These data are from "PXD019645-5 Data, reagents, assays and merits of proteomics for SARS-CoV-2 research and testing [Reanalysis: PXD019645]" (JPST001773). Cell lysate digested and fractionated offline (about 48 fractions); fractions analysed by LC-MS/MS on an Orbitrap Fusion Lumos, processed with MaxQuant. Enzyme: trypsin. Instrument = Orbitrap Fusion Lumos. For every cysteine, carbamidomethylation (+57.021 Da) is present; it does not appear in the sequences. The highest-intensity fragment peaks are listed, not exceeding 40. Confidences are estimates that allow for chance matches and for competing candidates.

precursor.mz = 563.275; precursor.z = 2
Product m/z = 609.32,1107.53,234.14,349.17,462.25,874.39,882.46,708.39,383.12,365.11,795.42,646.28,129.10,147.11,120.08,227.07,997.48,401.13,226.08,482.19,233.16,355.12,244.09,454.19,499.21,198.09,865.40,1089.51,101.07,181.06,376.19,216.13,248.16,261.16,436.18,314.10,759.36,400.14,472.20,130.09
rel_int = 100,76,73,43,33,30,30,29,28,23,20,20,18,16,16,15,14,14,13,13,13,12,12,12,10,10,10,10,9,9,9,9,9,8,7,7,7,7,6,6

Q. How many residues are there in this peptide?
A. The peptide has 10 residues.

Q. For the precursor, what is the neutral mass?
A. The m/z less the proton mass (1.00728), all multiplied by 2, is 1124.535 Da.

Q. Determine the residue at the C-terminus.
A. Lysine (K)

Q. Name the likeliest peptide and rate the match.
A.
1) QDSSVFLDSK (0.99)

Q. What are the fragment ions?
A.
101.07: a1
120.08: imm F
129.10: y1-H2O
130.09: y1-NH3
147.11: y1
216.13: y2-H2O
226.08: b2-H2O
227.07: b2-NH3
233.16: internal FL-CO
234.14: y2
244.09: b2
261.16: internal FL
314.10: b3-NH3
349.17: y3
376.19: internal FLD
400.14: b4-H2O
401.13: b4-NH3
462.25: y4
499.21: b5-H2O
609.32: y5
646.28: b6-H2O
708.39: y6
795.42: y7
874.39: b8-H2O
882.46: y8
997.48: y9

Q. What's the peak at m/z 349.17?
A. m/z 349.17 is due to y3, that is, the last 3 residues (DSK), charge 1+.

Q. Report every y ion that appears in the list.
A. y1, y2, y3, y4, y5, y6, y7, y8 and y9.